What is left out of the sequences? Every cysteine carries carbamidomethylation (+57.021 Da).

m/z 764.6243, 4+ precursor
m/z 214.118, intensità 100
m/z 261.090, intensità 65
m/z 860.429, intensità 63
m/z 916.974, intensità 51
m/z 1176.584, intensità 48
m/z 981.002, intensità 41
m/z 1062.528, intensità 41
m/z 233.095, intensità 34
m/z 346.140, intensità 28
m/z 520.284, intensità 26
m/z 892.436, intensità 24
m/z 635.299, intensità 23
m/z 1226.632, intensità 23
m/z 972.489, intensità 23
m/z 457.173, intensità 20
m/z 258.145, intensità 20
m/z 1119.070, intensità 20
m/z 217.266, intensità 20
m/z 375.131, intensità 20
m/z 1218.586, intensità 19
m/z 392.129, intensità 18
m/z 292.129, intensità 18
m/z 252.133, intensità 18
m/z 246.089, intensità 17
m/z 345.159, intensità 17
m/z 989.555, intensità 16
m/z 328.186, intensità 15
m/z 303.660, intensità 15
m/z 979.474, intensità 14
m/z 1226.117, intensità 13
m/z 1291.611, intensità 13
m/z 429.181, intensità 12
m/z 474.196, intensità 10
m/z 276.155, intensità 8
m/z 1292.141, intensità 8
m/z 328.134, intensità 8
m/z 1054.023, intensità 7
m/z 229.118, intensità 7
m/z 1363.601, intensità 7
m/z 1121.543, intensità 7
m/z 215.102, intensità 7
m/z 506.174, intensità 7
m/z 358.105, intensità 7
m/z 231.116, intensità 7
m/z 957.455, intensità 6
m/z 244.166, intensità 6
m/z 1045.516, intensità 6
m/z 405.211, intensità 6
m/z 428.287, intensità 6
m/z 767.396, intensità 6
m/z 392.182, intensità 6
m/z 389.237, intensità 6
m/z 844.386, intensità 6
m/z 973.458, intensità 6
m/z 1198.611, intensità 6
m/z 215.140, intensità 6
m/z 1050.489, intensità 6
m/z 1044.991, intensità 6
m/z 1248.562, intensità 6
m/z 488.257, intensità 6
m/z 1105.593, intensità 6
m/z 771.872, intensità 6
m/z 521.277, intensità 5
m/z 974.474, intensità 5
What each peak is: 276.155 y2 | 389.237 y3 | 520.284 y4 | 635.299 y5 | 989.555 y8 | 767.396 y13++ | 860.429 y15++ | 916.974 y16++ | 981.002 y17++ | 1062.528 y18++ | 1119.070 y19++ | 1176.584 y20++ | 1226.117 y21++ | 214.118 b2 | 345.159 b3 | 474.196 b4 | 258.145 y2-H2O | 252.133 y4-NH3++ | 972.489 y17-NH3++ | 1054.023 y18-NH3++ | 328.134 b3-NH3 | 457.173 b4-NH3 | 215.102 internal VD | 229.118 internal DL | 231.116 internal MV | 233.095 internal ME-CO | 246.089 internal NM | 261.090 internal ME | 292.129 internal YQ | 328.186 internal VDL | 346.140 internal MVD | 375.131 internal NME | 392.129 internal MEM | 392.182 internal DLY | 405.211 internal LYQ | 506.174 internal NMEM
Leading candidate: VNMEMVDLYQIGETRGDDILKDMIEK, probability 99%
Modifications: none
Calculated monoisotopic mass: 3054.4712 Da
Mass error: -1.0 ppm
Explained intensity: 76%
Organism: Streptococcus mutans

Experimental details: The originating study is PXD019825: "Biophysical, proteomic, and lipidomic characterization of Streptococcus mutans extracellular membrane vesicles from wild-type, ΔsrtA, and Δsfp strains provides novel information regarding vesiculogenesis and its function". Species: Streptococcus mutans serotype C. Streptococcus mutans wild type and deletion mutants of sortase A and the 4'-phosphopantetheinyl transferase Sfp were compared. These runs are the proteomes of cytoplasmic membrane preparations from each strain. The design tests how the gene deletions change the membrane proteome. Conditions of this sample: material: cytoplasmic membrane; medium: Terleckyj defined medium; genotype: wild type. Digestion protease: trypsin. The mass spectrometer was Q Exactive HF.